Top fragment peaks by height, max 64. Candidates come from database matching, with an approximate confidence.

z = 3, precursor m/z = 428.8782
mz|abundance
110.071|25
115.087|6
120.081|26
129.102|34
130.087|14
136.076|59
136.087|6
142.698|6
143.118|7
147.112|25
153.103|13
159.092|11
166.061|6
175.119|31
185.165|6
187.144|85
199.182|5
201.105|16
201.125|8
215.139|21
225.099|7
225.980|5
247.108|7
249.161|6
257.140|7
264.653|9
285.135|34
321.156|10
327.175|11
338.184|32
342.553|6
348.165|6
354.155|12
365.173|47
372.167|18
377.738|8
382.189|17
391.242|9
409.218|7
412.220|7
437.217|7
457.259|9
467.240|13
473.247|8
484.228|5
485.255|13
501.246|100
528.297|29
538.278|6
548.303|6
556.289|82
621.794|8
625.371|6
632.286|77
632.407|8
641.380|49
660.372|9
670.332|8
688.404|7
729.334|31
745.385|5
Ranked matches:
- FHSLAPMYYR, 99%
Modifications: none
Chemical formula: C61H85N15O14S
Share of listed intensity explained: 57%
Bond coverage: 8 of 9
Protein: Ras-related protein Rab-31 (Rab31, Q921E2)
Protein positions: 68-77
Annotation: y1 = 175.119, y2 = 338.184, y3 = 501.246, y4 = 632.286, y5 = 729.334, y5 2+ = 365.173, b2 = 285.135, b3 = 372.167, b4 = 485.255, b5 = 556.289, b6 2+ = 327.175, y2-NH3 = 321.156, b3-H2O = 354.155, b4-H2O = 467.240, b5-H2O = 538.278, a2 = 257.140, a4 = 457.259, int. SL = 201.125, int. HS = 225.099, int. HSLA = 409.218, H immonium = 110.071, F immonium = 120.081, Y immonium = 136.076

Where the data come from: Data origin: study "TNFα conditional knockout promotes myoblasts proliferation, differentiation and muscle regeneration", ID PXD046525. Organism of origin: Mus musculus. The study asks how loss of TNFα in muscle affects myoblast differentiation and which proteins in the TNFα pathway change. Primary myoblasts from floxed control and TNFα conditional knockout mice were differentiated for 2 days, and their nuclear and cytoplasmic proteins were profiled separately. Sample details: material: primary myoblasts; genotype: floxed control (Tnf flox); time: 2 days differentiation; extract: cytoplasmic protein fraction. The protein sample was treated with trypsin for digestion. Instrument: Orbitrap Exploris 480, HCD.